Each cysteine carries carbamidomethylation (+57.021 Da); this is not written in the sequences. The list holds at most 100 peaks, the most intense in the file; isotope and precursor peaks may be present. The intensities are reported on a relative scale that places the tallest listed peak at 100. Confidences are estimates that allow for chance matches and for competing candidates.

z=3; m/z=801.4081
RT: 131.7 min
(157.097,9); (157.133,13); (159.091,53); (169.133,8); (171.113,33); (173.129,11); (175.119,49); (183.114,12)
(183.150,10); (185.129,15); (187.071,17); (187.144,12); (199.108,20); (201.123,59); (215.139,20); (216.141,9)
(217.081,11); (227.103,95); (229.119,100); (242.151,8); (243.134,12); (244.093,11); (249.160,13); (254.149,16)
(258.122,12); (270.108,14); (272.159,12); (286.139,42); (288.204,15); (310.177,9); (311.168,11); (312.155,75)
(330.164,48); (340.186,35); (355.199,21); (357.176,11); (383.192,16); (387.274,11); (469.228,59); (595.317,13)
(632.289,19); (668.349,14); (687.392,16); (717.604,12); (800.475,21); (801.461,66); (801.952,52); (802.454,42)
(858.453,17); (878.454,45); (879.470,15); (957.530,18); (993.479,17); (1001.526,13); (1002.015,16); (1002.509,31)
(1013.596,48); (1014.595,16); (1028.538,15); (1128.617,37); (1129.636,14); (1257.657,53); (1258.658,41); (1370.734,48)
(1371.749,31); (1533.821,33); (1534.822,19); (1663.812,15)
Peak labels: {"157.097": "internal GV", "175.119": "y_1", "199.108": "internal PE-CO", "201.123": "a_2", "215.139": "internal EI-CO", "217.081": "internal DT", "227.103": "internal PE", "229.119": "b_2", "243.134": "internal EI", "288.204": "y_2", "312.155": "b_3-H2O", "330.164": "b_3", "340.186": "internal PEI", "383.192": "b_4-H2O", "387.274": "y_3", "469.228": "internal PEIE", "687.392": "y_5", "879.470": "y_15-H2O^2", "1001.526": "y_17^2", "1013.596": "y_9", "1014.595": "y_9 13C", "1028.538": "y_18-NH3^2", "1128.617": "y_10", "1257.657": "y_11", "1258.658": "y_11 13C", "1370.734": "y_12", "1371.749": "y_12 13C", "1533.821": "y_13", "1534.822": "y_13 13C"}
Putative peptide: IDTAPEIEYIEN[Deamidated]GGVLHYVLR [0.99]
Elemental formula: C109H168N26O35; Calculated mass: 2401.2165 Da; Matched intensity: 57%; Bond coverage: 12 of 20; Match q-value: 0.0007; Observed mass: 2401.202 Da

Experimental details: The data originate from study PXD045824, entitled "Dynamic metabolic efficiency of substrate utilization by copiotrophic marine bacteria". The study's record names Alteromonas macleodii and Ruegeria pomeroyi DSS-3. The peptides come from proteins digested with trypsin. For these measurements the instrument was Orbitrap Fusion.